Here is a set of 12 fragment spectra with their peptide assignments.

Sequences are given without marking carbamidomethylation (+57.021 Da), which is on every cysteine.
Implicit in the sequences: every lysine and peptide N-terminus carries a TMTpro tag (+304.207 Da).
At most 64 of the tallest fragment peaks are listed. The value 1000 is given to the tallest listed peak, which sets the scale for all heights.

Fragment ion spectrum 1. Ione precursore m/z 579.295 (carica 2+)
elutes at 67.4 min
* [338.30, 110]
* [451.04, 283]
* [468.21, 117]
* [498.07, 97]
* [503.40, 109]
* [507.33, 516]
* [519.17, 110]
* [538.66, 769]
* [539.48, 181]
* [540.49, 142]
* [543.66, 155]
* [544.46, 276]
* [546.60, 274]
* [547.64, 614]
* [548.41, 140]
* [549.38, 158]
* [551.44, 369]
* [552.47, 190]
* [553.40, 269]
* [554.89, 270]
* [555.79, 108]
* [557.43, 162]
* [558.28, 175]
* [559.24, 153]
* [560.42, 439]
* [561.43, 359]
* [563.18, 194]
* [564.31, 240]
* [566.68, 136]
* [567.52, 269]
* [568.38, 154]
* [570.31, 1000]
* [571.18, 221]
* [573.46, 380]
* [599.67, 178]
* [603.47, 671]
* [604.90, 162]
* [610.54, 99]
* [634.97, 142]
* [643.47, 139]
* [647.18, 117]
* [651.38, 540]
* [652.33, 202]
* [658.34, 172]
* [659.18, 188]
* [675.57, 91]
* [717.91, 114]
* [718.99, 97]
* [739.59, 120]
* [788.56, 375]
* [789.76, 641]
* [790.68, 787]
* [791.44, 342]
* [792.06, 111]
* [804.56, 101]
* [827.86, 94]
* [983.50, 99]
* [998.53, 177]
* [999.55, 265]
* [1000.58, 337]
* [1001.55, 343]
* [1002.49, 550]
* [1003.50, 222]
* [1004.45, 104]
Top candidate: SDGSGFGAR (0.90)
Labelled peaks: y5 or b2 = 507.33, b3 = 564.31, prec-H2O++ = 570.31, y7 = 651.38, y7 isotope = 652.33, b8 = 983.50

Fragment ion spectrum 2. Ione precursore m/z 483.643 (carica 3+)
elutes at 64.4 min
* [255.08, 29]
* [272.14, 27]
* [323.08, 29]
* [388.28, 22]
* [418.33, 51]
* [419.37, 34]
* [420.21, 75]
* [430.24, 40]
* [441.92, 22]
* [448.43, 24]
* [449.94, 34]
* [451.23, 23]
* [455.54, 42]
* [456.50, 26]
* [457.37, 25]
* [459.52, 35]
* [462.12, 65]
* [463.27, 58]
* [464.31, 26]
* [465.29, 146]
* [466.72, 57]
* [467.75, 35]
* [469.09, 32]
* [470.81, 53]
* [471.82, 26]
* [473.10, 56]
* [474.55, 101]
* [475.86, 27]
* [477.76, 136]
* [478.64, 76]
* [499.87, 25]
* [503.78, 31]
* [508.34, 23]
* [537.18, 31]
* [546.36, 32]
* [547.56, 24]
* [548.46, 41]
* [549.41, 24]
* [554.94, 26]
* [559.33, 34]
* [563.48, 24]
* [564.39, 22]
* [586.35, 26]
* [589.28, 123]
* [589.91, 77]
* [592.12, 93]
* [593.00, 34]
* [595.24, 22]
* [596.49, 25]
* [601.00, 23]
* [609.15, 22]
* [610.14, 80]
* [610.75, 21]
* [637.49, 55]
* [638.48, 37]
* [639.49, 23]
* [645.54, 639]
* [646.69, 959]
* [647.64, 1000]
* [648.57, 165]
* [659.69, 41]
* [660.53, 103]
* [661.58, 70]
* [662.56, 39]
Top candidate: AAVAQKPR (0.90)
Labelled peaks: y2 = 272.14, prec-H2O+++ = 477.76, b3 = 546.36, b6++ = 589.28

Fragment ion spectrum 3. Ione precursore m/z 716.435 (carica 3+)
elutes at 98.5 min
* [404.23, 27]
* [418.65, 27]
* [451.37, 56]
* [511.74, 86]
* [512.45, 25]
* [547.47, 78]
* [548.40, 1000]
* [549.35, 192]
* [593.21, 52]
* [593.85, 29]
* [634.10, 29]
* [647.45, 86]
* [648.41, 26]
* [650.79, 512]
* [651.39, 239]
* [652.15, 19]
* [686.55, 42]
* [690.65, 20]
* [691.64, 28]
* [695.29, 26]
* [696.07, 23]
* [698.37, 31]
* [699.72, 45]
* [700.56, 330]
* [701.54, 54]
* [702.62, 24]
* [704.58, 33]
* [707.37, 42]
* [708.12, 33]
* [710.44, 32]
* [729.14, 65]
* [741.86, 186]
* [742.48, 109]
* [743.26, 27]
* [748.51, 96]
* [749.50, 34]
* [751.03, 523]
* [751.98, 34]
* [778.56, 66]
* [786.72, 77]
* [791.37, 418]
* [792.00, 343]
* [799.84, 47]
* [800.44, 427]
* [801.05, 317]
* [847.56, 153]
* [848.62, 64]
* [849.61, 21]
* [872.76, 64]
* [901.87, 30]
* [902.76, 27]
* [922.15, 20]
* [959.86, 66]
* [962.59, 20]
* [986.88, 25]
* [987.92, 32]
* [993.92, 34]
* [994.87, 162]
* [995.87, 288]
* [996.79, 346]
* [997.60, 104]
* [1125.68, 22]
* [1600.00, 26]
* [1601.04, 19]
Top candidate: VKGEYDVTVPK (0.99)
Labelled peaks: b1 = 404.23, y1 = 451.37, b4++ = 511.74, y2 = 548.40, y2 isotope = 549.35, y3 = 647.45, y3 isotope = 648.41, b6++ = 650.79, b7++ = 700.56, b8-H2O++ = 741.86, y4 = 748.51, y4 isotope = 749.50, b8++ = 751.03, b9-H2O++ = 791.37, b9++ = 800.44, y5 = 847.56, y5 isotope = 848.62, y10++ = 872.76, y6 = 962.59, y7 = 1125.68, b9 = 1600.00, b9 isotope = 1601.04

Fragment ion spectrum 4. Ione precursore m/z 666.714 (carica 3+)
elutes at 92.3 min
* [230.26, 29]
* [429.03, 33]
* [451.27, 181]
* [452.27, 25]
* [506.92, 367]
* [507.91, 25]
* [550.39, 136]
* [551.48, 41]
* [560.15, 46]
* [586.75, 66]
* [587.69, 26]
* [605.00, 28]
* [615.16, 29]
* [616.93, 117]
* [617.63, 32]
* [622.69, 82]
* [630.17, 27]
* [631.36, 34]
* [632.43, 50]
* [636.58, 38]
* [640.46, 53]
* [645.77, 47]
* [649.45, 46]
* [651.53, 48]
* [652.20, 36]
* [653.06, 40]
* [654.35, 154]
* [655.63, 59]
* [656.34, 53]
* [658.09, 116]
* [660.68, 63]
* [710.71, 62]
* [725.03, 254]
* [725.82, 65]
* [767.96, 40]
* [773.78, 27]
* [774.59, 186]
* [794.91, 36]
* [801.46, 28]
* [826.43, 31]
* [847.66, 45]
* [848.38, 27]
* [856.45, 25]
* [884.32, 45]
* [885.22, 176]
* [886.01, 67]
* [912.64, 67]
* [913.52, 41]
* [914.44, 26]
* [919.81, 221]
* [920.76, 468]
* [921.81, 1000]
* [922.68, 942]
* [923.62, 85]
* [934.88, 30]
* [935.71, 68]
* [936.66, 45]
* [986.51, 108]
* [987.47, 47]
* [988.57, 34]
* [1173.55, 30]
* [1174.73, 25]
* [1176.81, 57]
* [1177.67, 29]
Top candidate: CKDCYLVK (0.95)
Labelled peaks: y1 = 451.27, y1 isotope = 452.27, b3++ = 506.92, y2 = 550.39, b4++ = 586.75, b6++ = 725.03, b7++ = 774.59, y4 = 826.43, y5 = 986.51, y5 isotope = 987.47

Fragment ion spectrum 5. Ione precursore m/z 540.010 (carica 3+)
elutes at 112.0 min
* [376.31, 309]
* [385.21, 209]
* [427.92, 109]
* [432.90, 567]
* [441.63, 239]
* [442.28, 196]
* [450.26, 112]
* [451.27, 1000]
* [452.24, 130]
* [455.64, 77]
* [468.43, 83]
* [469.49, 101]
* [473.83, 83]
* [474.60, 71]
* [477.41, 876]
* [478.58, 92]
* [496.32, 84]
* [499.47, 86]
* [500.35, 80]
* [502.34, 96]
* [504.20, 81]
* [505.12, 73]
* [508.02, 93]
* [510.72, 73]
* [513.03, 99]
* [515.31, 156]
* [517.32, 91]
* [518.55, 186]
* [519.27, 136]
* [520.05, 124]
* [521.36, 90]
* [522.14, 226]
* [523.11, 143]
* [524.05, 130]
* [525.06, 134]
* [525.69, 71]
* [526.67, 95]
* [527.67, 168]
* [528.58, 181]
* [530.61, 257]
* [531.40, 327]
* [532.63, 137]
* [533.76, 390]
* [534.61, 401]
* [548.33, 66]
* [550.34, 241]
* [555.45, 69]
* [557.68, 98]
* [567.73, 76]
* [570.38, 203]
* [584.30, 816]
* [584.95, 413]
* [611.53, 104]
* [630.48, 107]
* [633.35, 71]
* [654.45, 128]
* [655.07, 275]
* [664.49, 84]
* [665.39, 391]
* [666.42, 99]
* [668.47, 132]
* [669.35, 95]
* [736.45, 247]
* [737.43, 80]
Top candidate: HLLTLADVK (0.99)
Labelled peaks: b4++ = 385.21, b5-H2O++ = 432.90, b1 = 442.28, y1 = 451.27, y1 isotope = 452.24, b6++ = 477.41, y2 = 550.34, b2 = 555.45, b8++ = 584.30, y3 = 665.39, y3 isotope = 666.42, b3 = 668.47, y4 = 736.45, y4 isotope = 737.43

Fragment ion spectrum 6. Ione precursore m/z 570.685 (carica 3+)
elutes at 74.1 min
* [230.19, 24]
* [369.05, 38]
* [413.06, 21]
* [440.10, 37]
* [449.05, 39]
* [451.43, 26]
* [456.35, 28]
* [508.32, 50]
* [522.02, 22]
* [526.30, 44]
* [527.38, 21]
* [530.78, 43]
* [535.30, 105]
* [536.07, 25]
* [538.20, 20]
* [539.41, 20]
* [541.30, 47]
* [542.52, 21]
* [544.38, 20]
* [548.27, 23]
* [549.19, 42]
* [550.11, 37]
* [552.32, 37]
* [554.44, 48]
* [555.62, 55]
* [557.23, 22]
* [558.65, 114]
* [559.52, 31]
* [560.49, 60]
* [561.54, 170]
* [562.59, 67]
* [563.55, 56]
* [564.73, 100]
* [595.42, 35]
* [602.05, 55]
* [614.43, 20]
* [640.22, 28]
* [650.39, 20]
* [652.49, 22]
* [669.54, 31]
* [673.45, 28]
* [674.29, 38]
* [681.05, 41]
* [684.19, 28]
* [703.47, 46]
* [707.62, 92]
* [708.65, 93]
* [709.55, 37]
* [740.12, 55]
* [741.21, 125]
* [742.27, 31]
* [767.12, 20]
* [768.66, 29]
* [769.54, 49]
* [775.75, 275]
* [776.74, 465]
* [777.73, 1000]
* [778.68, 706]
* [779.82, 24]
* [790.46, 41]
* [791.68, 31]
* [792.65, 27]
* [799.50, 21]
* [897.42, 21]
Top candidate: KSSGFSGK (0.90)
Labelled peaks: y1 = 451.43, y2 = 508.32, b5++ = 558.65, prec-H2O+++ = 564.73, y3 = 595.42, y5 = 799.50

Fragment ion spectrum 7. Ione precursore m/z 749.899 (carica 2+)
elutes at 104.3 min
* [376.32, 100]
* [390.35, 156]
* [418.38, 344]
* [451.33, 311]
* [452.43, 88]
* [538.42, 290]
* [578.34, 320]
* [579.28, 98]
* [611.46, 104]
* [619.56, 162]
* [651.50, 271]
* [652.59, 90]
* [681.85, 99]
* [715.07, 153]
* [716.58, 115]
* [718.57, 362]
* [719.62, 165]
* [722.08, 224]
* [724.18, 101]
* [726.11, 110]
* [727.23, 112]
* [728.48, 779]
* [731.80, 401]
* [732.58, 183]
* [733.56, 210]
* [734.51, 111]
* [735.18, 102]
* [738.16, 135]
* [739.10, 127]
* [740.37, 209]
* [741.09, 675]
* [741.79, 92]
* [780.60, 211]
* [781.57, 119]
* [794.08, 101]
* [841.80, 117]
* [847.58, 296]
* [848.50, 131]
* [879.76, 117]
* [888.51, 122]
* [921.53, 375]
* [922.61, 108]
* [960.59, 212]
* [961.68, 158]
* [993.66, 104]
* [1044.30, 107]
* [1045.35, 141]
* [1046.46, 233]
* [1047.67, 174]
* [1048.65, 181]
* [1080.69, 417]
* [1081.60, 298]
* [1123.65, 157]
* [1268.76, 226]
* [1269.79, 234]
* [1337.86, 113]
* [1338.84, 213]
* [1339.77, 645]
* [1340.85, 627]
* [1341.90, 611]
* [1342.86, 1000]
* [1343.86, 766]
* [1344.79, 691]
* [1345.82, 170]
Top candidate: ASDYFCK (0.90)
Labelled peaks: b1 = 376.32, y1 = 451.33, y1 isotope = 452.43, b3 = 578.34, b3 isotope = 579.28, y2 = 611.46, y3-H2O = 740.37, prec-H2O++ = 741.09, b5 = 888.51, y4 = 921.53, y4 isotope = 922.61, b6 = 1048.65, y6 = 1123.65

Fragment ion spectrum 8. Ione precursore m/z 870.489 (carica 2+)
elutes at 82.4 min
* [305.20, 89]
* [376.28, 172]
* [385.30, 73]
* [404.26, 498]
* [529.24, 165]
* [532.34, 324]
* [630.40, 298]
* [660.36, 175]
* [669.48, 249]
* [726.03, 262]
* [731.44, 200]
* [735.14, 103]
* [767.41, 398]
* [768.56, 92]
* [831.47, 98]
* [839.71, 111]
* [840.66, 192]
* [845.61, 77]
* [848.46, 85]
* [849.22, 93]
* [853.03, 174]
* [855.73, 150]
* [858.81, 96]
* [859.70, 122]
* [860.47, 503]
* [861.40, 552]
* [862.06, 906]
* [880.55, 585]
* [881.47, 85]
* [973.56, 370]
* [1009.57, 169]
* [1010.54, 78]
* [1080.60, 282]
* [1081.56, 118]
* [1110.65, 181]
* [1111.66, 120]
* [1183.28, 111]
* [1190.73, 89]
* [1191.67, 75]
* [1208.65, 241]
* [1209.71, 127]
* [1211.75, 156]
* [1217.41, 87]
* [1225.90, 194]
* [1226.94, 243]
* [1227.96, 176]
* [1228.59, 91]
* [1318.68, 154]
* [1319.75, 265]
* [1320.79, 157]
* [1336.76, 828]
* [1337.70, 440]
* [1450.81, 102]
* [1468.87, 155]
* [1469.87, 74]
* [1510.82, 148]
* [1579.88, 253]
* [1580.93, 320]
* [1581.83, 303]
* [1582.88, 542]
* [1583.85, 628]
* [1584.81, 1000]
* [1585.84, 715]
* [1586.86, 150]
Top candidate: VQQAELHTGSLPR (0.99)
Labelled peaks: a1 = 376.28, y3 = 385.30, b1 = 404.26, y5 = 529.24, b2 = 532.34, y6 = 630.40, b3 = 660.36, b4 = 731.44, b11++ = 735.14, y7 = 767.41, y7 isotope = 768.56, b5 = 860.47, prec-H2O++ = 861.40, y8 = 880.55, y8 isotope = 881.47, b6 = 973.56, y9 = 1009.57, y9 isotope = 1010.54, y10 = 1080.60, y10 isotope = 1081.56, b7 = 1110.65, b7 isotope = 1111.66, y11 = 1208.65, y11 isotope = 1209.71, b8 = 1211.75, y12-H2O = 1318.68, y12-NH3 = 1319.75, y12-NH3 isotope = 1320.79, y12 = 1336.76, y12 isotope = 1337.70, b11-H2O = 1450.81, b11 = 1468.87, b11 isotope = 1469.87

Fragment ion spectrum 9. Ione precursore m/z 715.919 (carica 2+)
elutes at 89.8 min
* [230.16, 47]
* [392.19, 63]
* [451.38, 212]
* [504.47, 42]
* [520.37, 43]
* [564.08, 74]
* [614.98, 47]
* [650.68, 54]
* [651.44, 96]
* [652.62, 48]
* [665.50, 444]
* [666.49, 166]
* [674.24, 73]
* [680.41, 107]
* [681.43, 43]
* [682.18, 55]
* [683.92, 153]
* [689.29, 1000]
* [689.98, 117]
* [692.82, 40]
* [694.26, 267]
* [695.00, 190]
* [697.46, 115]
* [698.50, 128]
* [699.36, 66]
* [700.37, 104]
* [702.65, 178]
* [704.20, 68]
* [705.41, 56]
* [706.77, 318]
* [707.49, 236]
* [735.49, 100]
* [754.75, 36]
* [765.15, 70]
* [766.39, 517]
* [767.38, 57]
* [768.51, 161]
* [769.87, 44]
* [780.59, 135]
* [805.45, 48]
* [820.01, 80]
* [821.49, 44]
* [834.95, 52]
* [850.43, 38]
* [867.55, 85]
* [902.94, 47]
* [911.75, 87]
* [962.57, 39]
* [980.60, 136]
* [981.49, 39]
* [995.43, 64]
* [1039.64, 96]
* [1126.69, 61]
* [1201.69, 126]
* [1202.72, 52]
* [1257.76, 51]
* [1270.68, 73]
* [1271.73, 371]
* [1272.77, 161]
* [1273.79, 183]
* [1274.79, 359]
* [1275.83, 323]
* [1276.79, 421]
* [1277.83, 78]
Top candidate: SQMDTLK (0.98)
Labelled peaks: b1 = 392.19, y1 = 451.38, b2 = 520.37, b3 = 651.44, b3 isotope = 652.62, y3 = 665.50, y3 isotope = 666.49, prec-H2O++ = 706.77, b4 = 766.39, b4 isotope = 767.38, y4 = 780.59, b5-NH3 = 850.43, b5 = 867.55, y5 = 911.75, b6-H2O = 962.57, b6 = 980.60, b6 isotope = 981.49, y6 = 1039.64

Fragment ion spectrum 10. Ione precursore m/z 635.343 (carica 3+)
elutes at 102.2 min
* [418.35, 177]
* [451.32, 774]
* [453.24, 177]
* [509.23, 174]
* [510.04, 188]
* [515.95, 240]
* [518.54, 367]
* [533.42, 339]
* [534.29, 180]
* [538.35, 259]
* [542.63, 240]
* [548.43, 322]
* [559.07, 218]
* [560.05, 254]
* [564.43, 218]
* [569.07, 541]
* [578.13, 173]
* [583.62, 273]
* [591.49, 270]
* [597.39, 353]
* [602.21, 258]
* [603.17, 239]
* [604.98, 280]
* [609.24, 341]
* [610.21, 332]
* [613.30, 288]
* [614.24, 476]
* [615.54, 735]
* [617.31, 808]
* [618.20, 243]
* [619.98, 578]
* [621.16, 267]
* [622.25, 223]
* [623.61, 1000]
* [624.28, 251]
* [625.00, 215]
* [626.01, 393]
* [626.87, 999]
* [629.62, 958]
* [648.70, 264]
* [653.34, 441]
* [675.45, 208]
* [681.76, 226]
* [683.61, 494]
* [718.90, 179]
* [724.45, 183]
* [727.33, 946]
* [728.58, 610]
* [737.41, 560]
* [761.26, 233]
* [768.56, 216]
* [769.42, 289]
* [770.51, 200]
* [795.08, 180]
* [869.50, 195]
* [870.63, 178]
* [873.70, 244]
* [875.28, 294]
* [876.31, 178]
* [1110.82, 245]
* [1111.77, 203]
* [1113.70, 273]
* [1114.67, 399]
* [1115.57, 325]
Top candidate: QDLSSSLTDDSK (0.99)
Labelled peaks: y1 = 451.32, b7++ = 518.54, y2 = 538.35, b2 = 548.43, b8-H2O++ = 560.05, b8++ = 569.07, prec-H2O+++ = 629.62, y3 = 653.34, b11++ = 727.33, y4 = 768.56, y5 = 869.50

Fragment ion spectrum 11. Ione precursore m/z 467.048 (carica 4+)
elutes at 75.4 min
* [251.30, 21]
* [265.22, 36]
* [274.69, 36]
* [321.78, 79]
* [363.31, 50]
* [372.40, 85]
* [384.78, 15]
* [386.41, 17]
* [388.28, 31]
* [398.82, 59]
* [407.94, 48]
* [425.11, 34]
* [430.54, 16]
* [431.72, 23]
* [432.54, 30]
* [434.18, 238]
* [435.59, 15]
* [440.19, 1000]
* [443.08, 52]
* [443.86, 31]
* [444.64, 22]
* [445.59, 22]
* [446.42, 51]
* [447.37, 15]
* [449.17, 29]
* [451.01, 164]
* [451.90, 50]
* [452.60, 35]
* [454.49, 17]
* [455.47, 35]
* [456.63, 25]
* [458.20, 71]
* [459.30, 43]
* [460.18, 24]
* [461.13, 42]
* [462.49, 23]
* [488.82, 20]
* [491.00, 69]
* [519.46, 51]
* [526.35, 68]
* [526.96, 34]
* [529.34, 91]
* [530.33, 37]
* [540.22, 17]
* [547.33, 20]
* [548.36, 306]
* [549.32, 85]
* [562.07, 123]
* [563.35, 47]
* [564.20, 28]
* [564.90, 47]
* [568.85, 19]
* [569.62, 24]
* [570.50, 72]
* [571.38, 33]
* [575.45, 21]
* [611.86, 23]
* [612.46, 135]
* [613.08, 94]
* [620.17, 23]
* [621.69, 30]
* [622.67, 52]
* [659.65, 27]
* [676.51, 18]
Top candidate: SHLTAAKPK (0.99)
Labelled peaks: b4++ = 372.40, b7+++ = 440.19, b2 = 529.34, y2 = 548.36, y2 isotope = 549.32, y5++ = 562.07, y6++ = 612.46

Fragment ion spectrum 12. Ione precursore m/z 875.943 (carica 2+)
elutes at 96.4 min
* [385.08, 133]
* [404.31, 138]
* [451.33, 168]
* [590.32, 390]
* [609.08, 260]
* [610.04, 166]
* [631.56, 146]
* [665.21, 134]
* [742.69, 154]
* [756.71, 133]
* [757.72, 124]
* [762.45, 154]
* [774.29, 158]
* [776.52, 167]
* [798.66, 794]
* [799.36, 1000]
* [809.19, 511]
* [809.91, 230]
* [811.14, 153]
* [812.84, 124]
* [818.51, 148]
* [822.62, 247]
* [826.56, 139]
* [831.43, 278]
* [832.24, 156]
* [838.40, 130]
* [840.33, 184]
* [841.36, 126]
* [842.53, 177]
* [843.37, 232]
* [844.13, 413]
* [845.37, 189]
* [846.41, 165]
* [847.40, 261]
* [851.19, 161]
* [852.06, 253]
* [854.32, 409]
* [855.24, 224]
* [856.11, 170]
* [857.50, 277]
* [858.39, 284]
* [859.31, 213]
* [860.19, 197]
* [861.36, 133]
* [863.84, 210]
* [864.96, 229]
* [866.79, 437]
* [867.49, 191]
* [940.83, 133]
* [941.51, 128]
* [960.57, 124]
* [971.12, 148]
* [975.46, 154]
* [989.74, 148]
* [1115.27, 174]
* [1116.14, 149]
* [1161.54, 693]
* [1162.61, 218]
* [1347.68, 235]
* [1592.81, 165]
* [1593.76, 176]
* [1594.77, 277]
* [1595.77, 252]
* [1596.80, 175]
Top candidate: VADGEAAAGGEWASR (0.90)
Labelled peaks: b1 = 404.31, b3 = 590.32, y7 = 762.45, b5 = 776.52, b6 = 847.40, prec-H2O++ = 866.79, y10 = 975.46, y12 = 1161.54, y12 isotope = 1162.61, y14 = 1347.68

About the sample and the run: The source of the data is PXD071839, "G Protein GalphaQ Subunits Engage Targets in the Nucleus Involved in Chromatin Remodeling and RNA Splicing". Biological source: Homo sapiens. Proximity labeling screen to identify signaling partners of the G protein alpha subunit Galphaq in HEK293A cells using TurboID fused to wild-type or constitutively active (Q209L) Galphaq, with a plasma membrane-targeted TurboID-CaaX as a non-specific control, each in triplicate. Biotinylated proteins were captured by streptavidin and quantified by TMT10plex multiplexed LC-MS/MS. Sample details: strain: HEK293A; material: cells; extract: streptavidin pulldown of biotinylated proteins; multiplexed conditions: Galphaq(Q209L)-TurboID, Galphaq(wild type)-TurboID, TurboID-CaaX control. Proteins were digested with trypsin. Fragment spectra were generated by CID and measured on Orbitrap Fusion. Fragment m/z values are accurate only to about 0.5.